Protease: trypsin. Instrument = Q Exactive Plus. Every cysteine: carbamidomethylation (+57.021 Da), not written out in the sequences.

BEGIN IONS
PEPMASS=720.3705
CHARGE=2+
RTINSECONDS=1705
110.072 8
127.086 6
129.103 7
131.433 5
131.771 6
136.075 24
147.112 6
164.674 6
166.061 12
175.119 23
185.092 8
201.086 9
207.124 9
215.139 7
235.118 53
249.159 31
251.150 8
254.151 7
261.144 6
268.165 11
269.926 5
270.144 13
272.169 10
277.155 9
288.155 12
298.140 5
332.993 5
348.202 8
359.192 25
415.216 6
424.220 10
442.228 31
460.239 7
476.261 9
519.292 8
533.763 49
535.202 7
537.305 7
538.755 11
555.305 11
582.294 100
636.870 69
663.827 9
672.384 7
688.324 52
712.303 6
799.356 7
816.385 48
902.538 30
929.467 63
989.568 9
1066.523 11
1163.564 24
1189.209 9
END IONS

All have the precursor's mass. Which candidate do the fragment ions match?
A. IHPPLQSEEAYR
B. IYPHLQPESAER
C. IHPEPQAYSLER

Answer B: IYPHLQPESAER.

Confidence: confident
Annotation: imm(H) = 110.072, imm(Y) = 136.075, y1 = 175.119, int. AE = 201.086, int. PH-CO = 207.124, int. PH = 235.118, a2 = 249.159, int. HL = 251.150, b2 = 277.155, int. PHL = 348.202, int. PHLQ = 476.261, y9²⁺ = 533.763, y10²⁺ = 582.294, y11²⁺ = 663.827, y6 = 688.324, y7-NH3 = 799.356, y7 = 816.385, y8 = 929.467, y9 = 1066.523, y10 = 1163.564